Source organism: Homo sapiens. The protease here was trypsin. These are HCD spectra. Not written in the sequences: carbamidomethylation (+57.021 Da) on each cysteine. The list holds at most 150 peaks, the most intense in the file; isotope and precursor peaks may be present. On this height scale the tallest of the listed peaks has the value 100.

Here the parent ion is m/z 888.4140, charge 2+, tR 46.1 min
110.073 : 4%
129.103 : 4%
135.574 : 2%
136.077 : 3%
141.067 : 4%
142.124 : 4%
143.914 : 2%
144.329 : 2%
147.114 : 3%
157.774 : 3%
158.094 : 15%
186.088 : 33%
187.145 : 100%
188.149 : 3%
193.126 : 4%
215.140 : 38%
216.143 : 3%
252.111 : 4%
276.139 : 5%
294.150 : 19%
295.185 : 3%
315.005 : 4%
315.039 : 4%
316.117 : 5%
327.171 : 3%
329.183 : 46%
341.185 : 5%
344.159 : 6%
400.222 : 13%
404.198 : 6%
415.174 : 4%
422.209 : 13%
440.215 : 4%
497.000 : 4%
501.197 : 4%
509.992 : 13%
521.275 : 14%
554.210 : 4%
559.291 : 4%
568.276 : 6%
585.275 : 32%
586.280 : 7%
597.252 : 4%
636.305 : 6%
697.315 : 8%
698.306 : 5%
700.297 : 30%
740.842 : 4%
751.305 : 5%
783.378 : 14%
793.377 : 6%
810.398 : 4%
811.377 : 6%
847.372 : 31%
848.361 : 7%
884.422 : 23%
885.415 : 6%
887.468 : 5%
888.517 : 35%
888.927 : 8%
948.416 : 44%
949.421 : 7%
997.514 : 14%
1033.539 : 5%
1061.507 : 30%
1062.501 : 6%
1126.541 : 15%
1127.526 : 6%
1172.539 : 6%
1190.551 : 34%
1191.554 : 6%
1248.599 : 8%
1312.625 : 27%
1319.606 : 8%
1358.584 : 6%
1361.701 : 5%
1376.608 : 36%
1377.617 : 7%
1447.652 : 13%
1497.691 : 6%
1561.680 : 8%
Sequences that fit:
#1 TINAGEELTFDYQM[+15.9949]K 99%
Modified residues: oxidation on M14
Monoisotopic mass: 1774.8084 Da
Intensity explained: 74%
Source protein: Histone-lysine N-methyltransferase SUV39H2 (SUV39H2, Q9H5I1)
Location: 361-375
Protein's organism: Homo sapiens
Residues whose order the peaks leave open: T1-I2
Ions assigned: y1 = 147.114 | y2 = 294.150 | y3 = 422.209 | y4 = 585.275 | y5 = 700.297 | y6 = 847.372 | y7 = 948.416 | y8 = 1061.507 | y9 = 1190.551 | y10 = 1319.606 | y11 = 1376.608 | y12 = 1447.652 | y13 = 1561.680 | b2 = 215.140 | b3 = 329.183 | b4 = 400.222 | y1-H2O = 129.103 | y2-H2O = 276.139 | y3-H2O = 404.198 | y4-CH4SO = 521.275 | y5-CH4SO = 636.305 | y7-CH4SO = 884.422 | y9-CH4SO = 1126.541 | y9-H2O = 1172.539 | y11-H2O = 1358.584 | y13-CH4SO = 1497.691 | b5-NH3 = 440.215 | b6-H2O = 568.276 | b7-H2O = 697.315 | b7-NH3 = 698.306 | b8-H2O = 810.398 | b8-NH3 = 811.377 | a2 = 187.145 | int NA-CO = 158.094 | int NA = 186.088 | int GEE = 316.117 | imm(Y) = 136.077 | a2 isotope = 188.149 | b2 isotope = 216.143 | y4 isotope = 586.280 | y7 isotope = 949.421 | y9 isotope = 1191.554 | y11 isotope = 1377.617